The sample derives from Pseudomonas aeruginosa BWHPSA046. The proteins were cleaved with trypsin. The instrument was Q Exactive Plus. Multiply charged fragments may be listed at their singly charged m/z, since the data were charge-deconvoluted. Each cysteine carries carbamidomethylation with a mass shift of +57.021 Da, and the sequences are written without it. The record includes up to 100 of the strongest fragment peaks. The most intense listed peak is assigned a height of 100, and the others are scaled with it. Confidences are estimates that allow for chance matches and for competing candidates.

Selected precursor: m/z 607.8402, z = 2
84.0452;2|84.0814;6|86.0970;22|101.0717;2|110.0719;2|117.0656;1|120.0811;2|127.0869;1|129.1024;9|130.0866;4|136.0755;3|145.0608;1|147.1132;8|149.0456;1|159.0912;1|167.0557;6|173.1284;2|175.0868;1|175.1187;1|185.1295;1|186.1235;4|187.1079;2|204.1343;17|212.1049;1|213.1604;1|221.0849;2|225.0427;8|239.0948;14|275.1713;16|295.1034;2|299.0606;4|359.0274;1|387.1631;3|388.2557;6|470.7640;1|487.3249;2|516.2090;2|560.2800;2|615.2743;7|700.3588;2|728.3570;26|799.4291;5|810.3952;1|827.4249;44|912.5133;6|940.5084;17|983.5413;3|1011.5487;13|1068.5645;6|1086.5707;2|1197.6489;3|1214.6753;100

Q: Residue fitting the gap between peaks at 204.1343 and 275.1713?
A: The difference is 71.0370, which corresponds to alanine (A), residue mass 71.0371.

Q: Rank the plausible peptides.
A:
- RDDEVIVIAGK (prob. 99%)

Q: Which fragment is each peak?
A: 147.1132 (y1) | 204.1343 (y2) | 275.1713 (y3) | 388.2557 (y4) | 487.3249 (y5) | 387.1631 (b3) | 516.2090 (b4) | 615.2743 (b5) | 728.3570 (b6) | 827.4249 (b7) | 940.5084 (b8) | 470.7640 (b8(2+)) | 1011.5487 (b9) | 1068.5645 (b10) | 129.1024 (y1-H2O) | 130.0866 (y1-NH3) | 186.1235 (y2-H2O) | 187.1079 (y2-NH3) | 810.3952 (b7-NH3) | 700.3588 (a6) | 799.4291 (a7) | 912.5133 (a8) | 1214.6753 (parent) | 185.1295 (int IA) | 213.1604 (int VI) | 84.0452 (E-H2O immonium) | 84.0814 (K-NH3 immonium) | 86.0970 (L/I immonium)

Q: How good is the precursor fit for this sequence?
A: Computed m/z 607.8406, giving -0.7 ppm error.

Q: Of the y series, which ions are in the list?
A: y1, y2, y3, y4 and y5.

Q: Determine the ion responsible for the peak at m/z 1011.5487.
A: You are looking at b9 at m/z 1011.5487, which corresponds to the first 9 residues (RDDEVIVIA), charge 1+.